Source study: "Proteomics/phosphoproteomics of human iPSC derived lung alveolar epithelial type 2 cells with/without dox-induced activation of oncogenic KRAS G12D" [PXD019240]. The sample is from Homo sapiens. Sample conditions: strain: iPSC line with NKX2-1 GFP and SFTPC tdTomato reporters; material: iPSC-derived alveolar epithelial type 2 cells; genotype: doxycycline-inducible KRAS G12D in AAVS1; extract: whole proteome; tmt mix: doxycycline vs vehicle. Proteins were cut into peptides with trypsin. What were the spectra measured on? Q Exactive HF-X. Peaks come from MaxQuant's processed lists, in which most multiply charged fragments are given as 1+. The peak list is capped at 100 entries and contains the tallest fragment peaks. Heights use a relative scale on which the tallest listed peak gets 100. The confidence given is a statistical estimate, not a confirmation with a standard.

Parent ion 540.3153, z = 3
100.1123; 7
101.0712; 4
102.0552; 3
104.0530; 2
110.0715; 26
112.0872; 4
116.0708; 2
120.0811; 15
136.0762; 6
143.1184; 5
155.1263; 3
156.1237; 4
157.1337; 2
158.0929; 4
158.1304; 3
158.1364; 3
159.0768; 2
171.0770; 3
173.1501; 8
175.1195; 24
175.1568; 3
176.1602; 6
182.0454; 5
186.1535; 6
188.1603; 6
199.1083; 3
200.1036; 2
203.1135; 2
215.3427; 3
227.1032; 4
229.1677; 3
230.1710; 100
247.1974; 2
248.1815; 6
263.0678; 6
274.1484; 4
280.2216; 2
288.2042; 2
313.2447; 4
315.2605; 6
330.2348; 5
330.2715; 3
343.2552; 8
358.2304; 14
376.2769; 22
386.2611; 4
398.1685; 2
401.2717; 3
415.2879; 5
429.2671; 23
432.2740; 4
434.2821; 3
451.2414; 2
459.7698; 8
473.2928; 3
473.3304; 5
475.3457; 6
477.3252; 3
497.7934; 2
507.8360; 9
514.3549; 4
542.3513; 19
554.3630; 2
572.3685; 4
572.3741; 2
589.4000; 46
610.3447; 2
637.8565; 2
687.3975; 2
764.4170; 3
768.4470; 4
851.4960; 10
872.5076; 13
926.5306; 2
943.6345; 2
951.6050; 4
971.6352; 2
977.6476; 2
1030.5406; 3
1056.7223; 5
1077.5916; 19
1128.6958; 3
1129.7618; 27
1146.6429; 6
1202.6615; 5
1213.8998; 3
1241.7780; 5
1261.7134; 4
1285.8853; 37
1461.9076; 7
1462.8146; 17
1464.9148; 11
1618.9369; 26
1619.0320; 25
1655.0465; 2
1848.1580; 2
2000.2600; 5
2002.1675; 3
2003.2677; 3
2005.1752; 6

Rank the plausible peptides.
  (tmt)-QALPEFDGK(tmt)R [very high]

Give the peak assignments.
101.0712 (immonium Q), 102.0552 (immonium E), 112.0872 (immonium R-NH3), 120.0811 (immonium F), 158.0929 (y1-NH3), 175.1195 (y1), 230.1710 (intact tag), 330.2348 (a1), 358.2304 (b1), 401.2717 (a2), 429.2671 (b2), 514.3549 (a3), 542.3513 (b3), 572.3741 (y3-NH3), 589.4000 (y3), 687.3975 (y4-NH3), 768.4470 (b5), 851.4960 (y5), 1030.5406 (b7), 1077.5916 (y7), 1261.7134 (y9), 1618.9369 (precursor)